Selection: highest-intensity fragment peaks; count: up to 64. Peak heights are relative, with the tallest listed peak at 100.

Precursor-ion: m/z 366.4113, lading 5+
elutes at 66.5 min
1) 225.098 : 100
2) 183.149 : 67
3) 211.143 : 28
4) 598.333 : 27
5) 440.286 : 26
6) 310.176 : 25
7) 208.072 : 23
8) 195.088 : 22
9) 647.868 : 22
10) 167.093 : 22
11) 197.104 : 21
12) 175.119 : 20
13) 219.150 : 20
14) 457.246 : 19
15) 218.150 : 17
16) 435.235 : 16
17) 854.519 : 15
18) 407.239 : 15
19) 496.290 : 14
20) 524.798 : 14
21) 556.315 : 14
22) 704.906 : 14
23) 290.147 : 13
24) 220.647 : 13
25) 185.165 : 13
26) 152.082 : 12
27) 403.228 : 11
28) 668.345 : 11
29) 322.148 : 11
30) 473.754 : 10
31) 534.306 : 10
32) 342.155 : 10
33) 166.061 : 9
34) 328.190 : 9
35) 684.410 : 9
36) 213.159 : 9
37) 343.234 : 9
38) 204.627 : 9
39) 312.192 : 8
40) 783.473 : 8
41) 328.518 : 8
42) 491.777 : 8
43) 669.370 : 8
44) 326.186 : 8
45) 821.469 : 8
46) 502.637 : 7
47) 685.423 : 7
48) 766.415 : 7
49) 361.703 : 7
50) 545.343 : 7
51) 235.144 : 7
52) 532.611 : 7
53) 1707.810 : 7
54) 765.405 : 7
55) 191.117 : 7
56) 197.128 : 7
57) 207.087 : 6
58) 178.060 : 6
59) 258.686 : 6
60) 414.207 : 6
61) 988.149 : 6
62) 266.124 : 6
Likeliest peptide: VSHPIVFGHAVKVFYK (prob. 99%)
Elemental formula: C90H134N22O19 | Bond coverage: 11 of 15 | Source protein: Isocitrate dehydrogenase [NADP] (icdA, Q1LGX5) | Residues: 263-278 | Neutral mass: 1827.020 Da | Order not fixed by the main ion series: V1-S2, H3-I5, Y15-K16
Peaks accounted for: 598.333 is y10^2; 310.176 is y2; 647.868 is y11^2; 457.246 is y3; 435.235 is SHPI internal; 854.519 is y7; 496.290 is y8^2; 524.798 is y9^2; 556.315 is y4; 534.306 is b5; 342.155 is FGH internal; 684.410 is y5; 783.473 is y6; 821.469 is y14^2; 266.124 is GHA internal

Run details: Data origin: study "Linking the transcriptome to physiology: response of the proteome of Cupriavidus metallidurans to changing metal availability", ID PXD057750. Source species: Cupriavidus metallidurans CH34. Experimental condition: medium: Tris-buffered mineral salt medium with sodium gluconate. Cleaved with trypsin. Acquisition: HCD on Orbitrap Exploris 480.